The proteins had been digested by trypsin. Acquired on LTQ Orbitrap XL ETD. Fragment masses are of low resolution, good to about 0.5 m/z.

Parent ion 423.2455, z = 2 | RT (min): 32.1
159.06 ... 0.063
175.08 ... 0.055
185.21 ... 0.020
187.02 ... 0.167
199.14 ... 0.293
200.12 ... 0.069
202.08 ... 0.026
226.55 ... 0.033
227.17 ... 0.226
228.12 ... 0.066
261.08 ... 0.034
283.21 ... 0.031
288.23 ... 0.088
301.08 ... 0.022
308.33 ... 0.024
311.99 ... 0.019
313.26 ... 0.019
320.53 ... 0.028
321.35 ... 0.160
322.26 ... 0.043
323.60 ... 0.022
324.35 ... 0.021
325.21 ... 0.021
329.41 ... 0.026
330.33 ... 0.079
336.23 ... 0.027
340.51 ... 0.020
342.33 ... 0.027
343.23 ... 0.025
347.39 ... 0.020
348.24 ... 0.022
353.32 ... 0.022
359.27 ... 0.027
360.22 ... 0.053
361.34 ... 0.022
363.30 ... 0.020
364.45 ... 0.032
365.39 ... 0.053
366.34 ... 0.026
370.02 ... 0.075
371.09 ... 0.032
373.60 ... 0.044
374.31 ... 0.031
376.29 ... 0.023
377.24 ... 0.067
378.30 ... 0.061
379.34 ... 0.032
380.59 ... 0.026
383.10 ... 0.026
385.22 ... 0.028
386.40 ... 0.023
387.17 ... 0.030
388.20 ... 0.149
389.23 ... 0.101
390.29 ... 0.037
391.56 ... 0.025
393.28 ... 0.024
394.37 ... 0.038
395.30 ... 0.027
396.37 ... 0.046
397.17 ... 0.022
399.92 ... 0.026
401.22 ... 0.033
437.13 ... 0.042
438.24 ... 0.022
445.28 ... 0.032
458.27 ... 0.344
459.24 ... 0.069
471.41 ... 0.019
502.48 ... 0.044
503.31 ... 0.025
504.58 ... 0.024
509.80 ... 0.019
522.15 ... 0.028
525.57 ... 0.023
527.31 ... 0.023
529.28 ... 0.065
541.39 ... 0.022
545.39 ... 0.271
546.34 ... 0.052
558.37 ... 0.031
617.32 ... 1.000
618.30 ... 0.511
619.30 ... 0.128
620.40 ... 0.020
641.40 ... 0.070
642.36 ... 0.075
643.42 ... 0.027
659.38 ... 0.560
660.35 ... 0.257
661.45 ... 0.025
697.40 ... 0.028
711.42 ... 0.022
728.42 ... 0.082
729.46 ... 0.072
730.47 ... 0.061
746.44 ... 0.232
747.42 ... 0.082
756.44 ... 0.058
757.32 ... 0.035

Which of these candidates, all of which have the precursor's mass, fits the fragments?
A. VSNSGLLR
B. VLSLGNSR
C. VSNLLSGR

A
How many b and y ions match? 14 for A, 5 for B and 9 for C.

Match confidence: 0.99
Peak annotations: y1 at 175.08; b2 at 187.02; b3-H2O at 283.21; y2 at 288.23; b3 at 301.08; y6-H2O^2 at 321.35; b4 at 388.20; y3 at 401.22; b5 at 445.28; y4 at 458.27; y4 M+1 at 459.24; y5-H2O at 527.31; y5 at 545.39; y5 M+1 at 546.34; b6 at 558.37; y6-H2O at 641.40; y6 at 659.38; y6 M+1 at 660.35; y7-H2O at 728.42; y7 at 746.44; y7 M+1 at 747.42